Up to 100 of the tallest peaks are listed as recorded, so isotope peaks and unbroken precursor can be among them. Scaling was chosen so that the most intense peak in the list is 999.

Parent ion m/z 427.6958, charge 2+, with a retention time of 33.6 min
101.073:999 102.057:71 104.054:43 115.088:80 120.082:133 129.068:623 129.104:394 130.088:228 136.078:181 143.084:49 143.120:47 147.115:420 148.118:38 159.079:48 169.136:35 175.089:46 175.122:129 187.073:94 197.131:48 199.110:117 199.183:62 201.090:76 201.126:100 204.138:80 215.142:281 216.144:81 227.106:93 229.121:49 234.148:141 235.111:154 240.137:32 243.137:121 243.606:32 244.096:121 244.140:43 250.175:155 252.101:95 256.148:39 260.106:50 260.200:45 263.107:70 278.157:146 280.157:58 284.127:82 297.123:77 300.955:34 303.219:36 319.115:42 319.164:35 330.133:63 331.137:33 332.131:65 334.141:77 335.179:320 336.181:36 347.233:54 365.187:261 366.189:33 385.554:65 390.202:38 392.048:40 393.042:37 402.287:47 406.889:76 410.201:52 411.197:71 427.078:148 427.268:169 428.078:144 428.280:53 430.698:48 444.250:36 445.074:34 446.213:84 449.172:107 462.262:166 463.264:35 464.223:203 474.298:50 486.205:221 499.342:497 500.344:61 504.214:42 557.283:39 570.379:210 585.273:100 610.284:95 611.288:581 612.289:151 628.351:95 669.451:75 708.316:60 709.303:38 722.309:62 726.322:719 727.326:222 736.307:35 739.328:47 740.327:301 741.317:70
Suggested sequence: GADFEGMK
Certainty: high, 99%
Formula: C36H55N9O13S
Theoretical neutral mass: 853.3640 Da
Bonds covered: 6 of 7
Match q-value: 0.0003
Measured neutral mass: 853.377 Da
Stretches of unproven order: G1-A2
Fragment annotation:
- a2, 101.073
- E immonium, 102.057
- M immonium, 104.054
- F immonium, 120.082
- b2, 129.068
- y1-H2O, 129.104
- y1-NH3, 130.088
- y1, 147.115
- y1 isotope, 148.118
- b3, 244.096
- y2, 278.157
- y3, 335.179
- y3 isotope, 336.181
- y4-H2O, 446.213
- int(DFEG), 449.172
- y4, 464.223
- y5, 611.288
- y5 isotope, 612.289
- y6-H2O, 708.316
- y6, 726.322
- y6 isotope, 727.326

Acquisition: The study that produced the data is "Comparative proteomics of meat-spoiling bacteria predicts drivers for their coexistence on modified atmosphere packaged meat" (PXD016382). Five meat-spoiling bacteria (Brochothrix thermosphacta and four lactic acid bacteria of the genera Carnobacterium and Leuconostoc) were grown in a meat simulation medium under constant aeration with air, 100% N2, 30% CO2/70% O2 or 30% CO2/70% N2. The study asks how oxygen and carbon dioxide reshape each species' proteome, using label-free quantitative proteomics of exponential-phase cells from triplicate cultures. Experimental condition: material: bacterial cells; medium: meat simulation medium; time: exponential growth phase. The protease here was trypsin. Spectra were acquired by HCD fragmentation; the instrument was Q Exactive HF-X.